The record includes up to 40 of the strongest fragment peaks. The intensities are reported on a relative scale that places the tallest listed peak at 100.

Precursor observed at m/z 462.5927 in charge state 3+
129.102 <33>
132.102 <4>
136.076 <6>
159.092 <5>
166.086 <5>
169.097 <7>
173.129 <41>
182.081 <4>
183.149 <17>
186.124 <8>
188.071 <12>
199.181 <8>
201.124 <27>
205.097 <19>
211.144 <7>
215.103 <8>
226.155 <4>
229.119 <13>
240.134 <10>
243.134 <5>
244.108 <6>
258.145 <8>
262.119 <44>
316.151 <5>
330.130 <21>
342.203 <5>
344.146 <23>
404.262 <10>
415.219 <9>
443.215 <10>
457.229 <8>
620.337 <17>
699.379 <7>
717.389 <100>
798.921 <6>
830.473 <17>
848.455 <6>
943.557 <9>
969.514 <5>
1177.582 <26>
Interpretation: VDDIIIPSETRK
Confidence: 99%
Elemental formula: C60H104N16O21
Theoretical neutral mass: 1384.7562 Da
Precursor mass error: +0.1 ppm
Matched intensity: 47%
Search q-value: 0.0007
From protein: Propionyl-CoA carboxylase beta chain, mitochondrial (pccb-1, Q20676)
Position in protein: 499-510
Species: Caenorhabditis elegans
Specificity: one end was not made by the enzyme
Fragment ions:
mz,ion
404.262,y3
620.337,y5
717.389,y6
830.473,y7
943.557,y8
215.103,b2
330.130,b3
443.215,b4
129.102,y1-H2O
699.379,y6-H2O
415.219,a4
342.203,DII internal
344.146,DDI internal
457.229,DDII internal

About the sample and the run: Organism(s): Caenorhabditis elegans. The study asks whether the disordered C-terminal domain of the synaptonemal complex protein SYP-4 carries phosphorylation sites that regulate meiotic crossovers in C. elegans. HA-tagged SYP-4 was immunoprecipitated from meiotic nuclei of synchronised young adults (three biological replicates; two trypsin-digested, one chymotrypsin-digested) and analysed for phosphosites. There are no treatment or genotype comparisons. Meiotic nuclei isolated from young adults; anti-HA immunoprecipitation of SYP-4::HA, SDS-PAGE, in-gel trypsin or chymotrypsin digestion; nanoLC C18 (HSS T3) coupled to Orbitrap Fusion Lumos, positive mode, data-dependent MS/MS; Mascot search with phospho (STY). Experimental condition: strain: syp-4::ha(ie29); gfp::cosa-1(meIs8); genotype: HA-tagged SYP-4, GFP-tagged COSA-1; material: meiotic nuclei from germline; time: young adult (48 hours after L1); medium: peptone-enriched nematode growth medium with E. coli OP50; treatment: bait: anti-HA antibody (SYP-4::HA); extract: anti-HA immunoprecipitation, in-gel digestion. Protein cleavage by chymotrypsin.